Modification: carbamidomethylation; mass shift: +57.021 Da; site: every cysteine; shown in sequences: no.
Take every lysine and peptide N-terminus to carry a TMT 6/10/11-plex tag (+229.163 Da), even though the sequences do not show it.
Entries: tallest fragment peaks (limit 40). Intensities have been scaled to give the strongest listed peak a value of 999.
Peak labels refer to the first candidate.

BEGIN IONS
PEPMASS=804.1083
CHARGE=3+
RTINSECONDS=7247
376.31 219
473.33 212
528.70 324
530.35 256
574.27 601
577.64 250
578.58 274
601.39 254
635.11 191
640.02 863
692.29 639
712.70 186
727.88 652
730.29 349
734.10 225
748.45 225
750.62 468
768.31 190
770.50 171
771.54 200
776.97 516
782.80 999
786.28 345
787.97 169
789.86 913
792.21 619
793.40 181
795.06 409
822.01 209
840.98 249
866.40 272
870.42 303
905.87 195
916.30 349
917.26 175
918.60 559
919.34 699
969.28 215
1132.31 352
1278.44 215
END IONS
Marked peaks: 376.31 y1 +K; 473.33 y2 +P; 530.35 y3 +G; 601.39 y4 +A; 730.29 y5 +E; 916.30 y6 +W; 1278.44 y10; 640.02 y10^2; 822.01 y14^2; 870.42 y15^2 +P; 919.34 y16^2 +P; 574.27 b3 +SAW; 768.31 b5 +PP; 840.98 b14^2; 905.87 b15^2 +E; 969.28 b17^2 +AG; 917.26 y6 M+1
First choice: SAWPPPGPIPAGHWEAGPK
Est. probability: 99%
Formula: C109[13C]8H170N26[15N]2O27
Intensity explained: 38%
Backbone bonds with an ion: 10 of 18
Source protein: Sterol regulatory element-binding protein cleavage-activating protein (SCAP, Q12770)
Protein's organism: Homo sapiens
Measured neutral mass: 2409.303 Da

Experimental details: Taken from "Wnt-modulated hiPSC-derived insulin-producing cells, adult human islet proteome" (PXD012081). The sample was obtained from Homo sapiens. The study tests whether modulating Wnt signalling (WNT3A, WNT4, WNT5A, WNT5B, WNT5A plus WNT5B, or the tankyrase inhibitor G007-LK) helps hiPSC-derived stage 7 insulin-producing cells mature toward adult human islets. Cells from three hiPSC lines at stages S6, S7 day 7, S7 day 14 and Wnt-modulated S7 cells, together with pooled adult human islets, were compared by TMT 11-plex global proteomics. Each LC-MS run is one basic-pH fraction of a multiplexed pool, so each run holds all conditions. Recorded for this sample: run type: fraction series; material: hiPSC-derived pancreatic endocrine cells and adult pancreatic islets (mixed in TMT pool); extract: basic pH reversed-phase peptide fraction. The proteins were cleaved with trypsin. Instrument and fragmentation method: Orbitrap Fusion, CID. The fragment scans are low resolution (about ±0.5 m/z).